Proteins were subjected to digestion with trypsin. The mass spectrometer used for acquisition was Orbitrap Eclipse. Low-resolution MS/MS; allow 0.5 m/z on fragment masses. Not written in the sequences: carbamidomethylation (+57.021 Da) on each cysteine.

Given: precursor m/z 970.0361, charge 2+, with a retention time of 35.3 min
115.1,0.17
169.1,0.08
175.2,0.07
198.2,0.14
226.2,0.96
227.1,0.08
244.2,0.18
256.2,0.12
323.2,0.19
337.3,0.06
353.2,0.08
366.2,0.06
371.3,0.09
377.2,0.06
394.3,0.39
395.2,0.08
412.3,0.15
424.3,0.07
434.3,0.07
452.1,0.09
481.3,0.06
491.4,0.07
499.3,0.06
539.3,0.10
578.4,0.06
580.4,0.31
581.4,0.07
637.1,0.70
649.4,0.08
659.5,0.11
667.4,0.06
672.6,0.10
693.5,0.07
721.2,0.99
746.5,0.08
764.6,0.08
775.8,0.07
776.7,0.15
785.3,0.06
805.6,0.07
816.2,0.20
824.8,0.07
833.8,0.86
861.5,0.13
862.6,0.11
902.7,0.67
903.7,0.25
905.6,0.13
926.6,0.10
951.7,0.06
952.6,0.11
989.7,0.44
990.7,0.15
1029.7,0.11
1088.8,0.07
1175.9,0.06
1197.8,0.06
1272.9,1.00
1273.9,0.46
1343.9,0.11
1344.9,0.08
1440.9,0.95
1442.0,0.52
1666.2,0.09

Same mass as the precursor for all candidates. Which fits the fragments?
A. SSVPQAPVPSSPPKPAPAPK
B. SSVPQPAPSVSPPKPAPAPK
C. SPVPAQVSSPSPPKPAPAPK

Candidate B: SSVPQPAPSVSPPKPAPAPK. Matching the b and y ions to the spectrum gives 19 for A, 23 for B and 9 for C.

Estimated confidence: near certain
Interpreted peaks: 244.2 -> y2+ | 412.3 -> y4+ | 580.4 -> y6+ | 805.6 -> y8+ | 902.7 -> y9+ | 989.7 -> y10+ | 1088.8 -> y11+ | 1175.9 -> y12+ | 1272.9 -> y13+ | 637.1 -> y13++ | 1343.9 -> y14+ | 672.6 -> y14++ | 1440.9 -> y15+ | 721.2 -> y15++ | 785.3 -> y16++ | 1666.2 -> y17+ | 833.8 -> y17++ | 926.6 -> y19++ | 175.2 -> b2+ | 371.3 -> b4+ | 499.3 -> b5+ | 667.4 -> b7+ | 764.6 -> b8+ | 226.2 -> y2-H2O+ | 394.3 -> y4-H2O+ | 824.8 -> y17-H2O++ | 256.2 -> b3-H2O+ | 353.2 -> b4-H2O+ | 481.3 -> b5-H2O+ | 578.4 -> b6-H2O+ | 649.4 -> b7-H2O+ | 746.5 -> b8-H2O+ | 395.2 -> y4-H2O+ 13C | 581.4 -> y6+ 13C | 903.7 -> y9+ 13C | 990.7 -> y10+ 13C | 1273.9 -> y13+ 13C | 1344.9 -> y14+ 13C | 1442.0 -> y15+ 13C